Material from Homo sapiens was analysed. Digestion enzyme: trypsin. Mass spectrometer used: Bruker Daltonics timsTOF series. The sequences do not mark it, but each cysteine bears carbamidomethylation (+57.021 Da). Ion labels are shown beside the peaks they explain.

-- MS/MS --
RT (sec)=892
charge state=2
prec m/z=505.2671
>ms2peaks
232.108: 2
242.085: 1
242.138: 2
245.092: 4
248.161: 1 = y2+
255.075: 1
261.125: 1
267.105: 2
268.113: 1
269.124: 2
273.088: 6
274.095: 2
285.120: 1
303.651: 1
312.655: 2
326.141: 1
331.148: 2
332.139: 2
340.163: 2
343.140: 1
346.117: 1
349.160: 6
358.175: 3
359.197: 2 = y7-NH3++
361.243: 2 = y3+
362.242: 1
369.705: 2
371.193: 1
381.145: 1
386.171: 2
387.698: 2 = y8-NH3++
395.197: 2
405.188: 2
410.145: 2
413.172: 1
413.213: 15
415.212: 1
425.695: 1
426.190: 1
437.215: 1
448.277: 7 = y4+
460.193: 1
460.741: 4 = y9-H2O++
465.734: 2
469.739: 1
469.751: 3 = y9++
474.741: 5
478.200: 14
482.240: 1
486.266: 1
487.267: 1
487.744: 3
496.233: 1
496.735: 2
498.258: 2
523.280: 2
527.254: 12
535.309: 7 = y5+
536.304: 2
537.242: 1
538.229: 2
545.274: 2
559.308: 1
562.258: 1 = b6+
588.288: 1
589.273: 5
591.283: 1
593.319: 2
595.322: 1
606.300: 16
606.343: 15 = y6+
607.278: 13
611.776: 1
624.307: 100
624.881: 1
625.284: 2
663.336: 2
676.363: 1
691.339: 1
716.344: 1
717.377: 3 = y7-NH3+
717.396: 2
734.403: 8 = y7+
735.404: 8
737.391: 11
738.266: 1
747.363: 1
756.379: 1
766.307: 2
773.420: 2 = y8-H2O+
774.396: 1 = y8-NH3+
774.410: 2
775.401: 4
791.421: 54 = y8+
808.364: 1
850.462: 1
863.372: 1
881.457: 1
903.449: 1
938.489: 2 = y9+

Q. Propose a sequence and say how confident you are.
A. AFGQASSLTK (confidence 0.99)

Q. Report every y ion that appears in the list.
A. y2, y3, y4, y5, y6, y7, y8 and y9.

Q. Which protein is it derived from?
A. Zinc finger protein 358 (ZNF358, Q9NW07), residues 383 to 392.

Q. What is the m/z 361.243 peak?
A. The peak at m/z 361.243 is y3+: the last 3 residues (LTK), charge 1+.